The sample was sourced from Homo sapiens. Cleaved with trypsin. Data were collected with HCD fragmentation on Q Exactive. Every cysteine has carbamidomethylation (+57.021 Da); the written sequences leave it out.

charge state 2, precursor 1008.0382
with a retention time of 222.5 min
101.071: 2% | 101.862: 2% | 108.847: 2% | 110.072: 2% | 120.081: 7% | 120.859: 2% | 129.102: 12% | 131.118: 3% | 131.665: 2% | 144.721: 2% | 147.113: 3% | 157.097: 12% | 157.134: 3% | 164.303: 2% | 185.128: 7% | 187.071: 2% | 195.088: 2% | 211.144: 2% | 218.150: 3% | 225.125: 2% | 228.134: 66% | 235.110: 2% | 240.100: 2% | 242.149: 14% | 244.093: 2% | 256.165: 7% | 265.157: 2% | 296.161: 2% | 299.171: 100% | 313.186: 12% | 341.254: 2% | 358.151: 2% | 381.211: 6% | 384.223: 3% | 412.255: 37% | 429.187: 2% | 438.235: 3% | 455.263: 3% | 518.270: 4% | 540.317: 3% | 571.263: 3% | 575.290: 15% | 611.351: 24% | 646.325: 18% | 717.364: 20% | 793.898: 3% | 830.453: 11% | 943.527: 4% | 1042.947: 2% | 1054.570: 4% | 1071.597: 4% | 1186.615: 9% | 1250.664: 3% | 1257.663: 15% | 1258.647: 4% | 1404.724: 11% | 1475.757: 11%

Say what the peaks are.
| m/z | ion |
|---|---|
| 101.071 | immonium Q |
| 110.072 | immonium H |
| 120.081 | immonium F |
| 129.102 | a1 |
| 147.113 | y1 |
| 157.097 | b1 |
| 157.134 | internal-AL-CO |
| 185.128 | internal-AL |
| 187.071 | internal-AD |
| 195.088 | internal-GH |
| 218.150 | y2 |
| 228.134 | b2 |
| 242.149 | internal-LQ |
| 244.093 | internal-DQ |
| 256.165 | internal-AAL |
| 299.171 | b3 |
| 313.186 | internal-ALQ |
| 358.151 | internal-GHY |
| 381.211 | y3 |
| 384.223 | internal-AALQ |
| 412.255 | b4 |
| 429.187 | internal-AGHY |
| 518.270 | y4 |
| 540.317 | b5 |
| 575.290 | y5 |
| 611.351 | b6 |
| 646.325 | y6 |
| 717.364 | y7 |
| 793.898 | y15-NH3(2+) |
| 830.453 | y8 |
| 943.527 | y9 |
| 1054.570 | y10-NH3 |
| 1071.597 | y10 |
| 1186.615 | y11 |
| 1257.663 | y12 |
| 1404.724 | y13 |
| 1475.757 | y14 |

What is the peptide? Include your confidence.
1) [Carbamyl]-IAALQAFADQLIAAGHYAK (0.90)